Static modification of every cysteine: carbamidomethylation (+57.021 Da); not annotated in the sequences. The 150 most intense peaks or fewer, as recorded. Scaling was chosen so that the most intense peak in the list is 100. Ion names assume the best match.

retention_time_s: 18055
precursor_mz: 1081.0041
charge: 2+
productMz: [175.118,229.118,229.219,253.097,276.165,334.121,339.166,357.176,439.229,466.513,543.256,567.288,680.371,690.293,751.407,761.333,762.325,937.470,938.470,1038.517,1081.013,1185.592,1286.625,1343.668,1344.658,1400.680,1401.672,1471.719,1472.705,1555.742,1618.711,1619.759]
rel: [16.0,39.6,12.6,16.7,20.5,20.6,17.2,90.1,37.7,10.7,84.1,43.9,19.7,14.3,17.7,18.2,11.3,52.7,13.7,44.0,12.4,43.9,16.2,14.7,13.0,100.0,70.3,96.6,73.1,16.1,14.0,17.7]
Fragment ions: 1400.680: y13, 1471.719: y14, 357.176: b3, 543.256: b4, 1401.672: y13+i, 937.470: y8, 1038.517: y9, 1185.592: y10, 567.288: y4, 229.118: b2, 439.229: y3, 334.121: WM(ox) internal, 276.165: y2, 680.371: y5, 761.333: b6, 751.407: y6, 339.166: b3-H2O, 1286.625: y11, 175.118: y1, 1343.668: y12, 690.293: b5, 938.470: y8+i
Putative peptide: (fo)-SLQWM(ox)AGGTFTGEALQYTR
Confidence in the match: more likely than not, 75%
Could also be: S(fo)LQWM(ox)AGGTFTGEALQYTR [less likely, 15%]
Organism: Homo sapiens

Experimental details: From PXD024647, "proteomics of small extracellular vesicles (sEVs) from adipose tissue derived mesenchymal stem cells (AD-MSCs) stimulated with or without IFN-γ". The sample was prepared from Homo sapiens. Sample details: strain: adipose tissue-derived mesenchymal stem cells (passage 4); material: small extracellular vesicles from culture supernatant; treatment: none (control); medium: serum-free advanced DMEM with GlutaMAX; time: 48 h conditioning; extract: ultracentrifugation-enriched small extracellular vesicles, tryptic digest. Digestion enzyme: trypsin. Instrument: Q Exactive HF.